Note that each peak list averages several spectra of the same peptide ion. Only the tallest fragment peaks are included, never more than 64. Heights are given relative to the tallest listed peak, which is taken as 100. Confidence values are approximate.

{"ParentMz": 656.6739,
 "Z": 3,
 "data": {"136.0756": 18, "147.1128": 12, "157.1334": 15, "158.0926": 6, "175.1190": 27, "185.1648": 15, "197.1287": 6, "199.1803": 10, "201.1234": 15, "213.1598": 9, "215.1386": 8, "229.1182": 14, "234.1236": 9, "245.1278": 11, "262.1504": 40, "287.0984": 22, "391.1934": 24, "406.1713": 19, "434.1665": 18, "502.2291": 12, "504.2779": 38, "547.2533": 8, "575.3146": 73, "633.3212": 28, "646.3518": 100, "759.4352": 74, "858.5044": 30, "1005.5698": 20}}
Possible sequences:
1) GDNFISSELFVLAALESR, probability 0.99
Formula: C88H138N22O29; Monoisotopic mass: 1967.0000 Da; Matched intensity: 79%; Cleavages seen: 12 of 17; Protein's organism: Escherichia coli; Order not shown by the fragments: G1-N3, S6-L9
Fragment assignments: 158.0926 y1-NH3; 175.1190 y1; 185.1648 internal VL-CO; 201.1234 internal IS; 213.1598 internal VL; 262.1504 y2; 287.0984 b3; 391.1934 y3; 406.1713 a4; 434.1665 b4; 504.2779 y4; 547.2533 b5; 575.3146 y5; 646.3518 y6; 759.4352 y7; 858.5044 y8; 1005.5698 y9

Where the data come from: This sample is of Escherichia coli origin. Fragmentation technique: HCD.